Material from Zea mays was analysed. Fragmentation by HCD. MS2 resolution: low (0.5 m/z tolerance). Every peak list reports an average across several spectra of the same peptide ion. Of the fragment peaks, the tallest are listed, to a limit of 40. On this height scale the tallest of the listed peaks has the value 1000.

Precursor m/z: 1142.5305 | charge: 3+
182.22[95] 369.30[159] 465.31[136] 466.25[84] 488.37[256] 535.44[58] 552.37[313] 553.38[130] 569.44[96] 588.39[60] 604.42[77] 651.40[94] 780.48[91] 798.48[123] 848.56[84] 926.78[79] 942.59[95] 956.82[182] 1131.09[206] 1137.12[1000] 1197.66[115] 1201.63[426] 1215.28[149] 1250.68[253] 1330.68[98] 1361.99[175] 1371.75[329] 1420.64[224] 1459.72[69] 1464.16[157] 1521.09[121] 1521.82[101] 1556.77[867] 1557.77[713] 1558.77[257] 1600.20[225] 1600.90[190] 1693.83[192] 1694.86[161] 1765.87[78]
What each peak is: 488.37 = y4+, 1201.63 = y10+, 1330.68 = y11+ +E, 1459.72 = y12+ +E, 1556.77 = y13+ +P, 1693.83 = y14+ +H, 956.82 = y16++ +FA, 1420.64 = y24++, 1464.16 = y25++ +S, 1521.09 = y26++ +N, 1600.20 = y28++ +GT, 369.30 = b4-NH3+, 569.44 = b6-H2O+, 798.48 = b8-NH3+, 1197.66 = b12-H2O+, 926.78 = b17-H2O++, 1557.77 = y13+ 13C, 1694.86 = y14+ 13C
Candidate: QVGTNSVEIATDWLFAHPEEPQEEDDELAR
How sure: probable
Mods: none | Formula: C148H221N39O55 | Theoretical neutral mass: 3424.5695 Da | Residues the ladder does not order: Q1-V2, G3-T4, V7-L14, F15-A16, P21-D26, E27-R30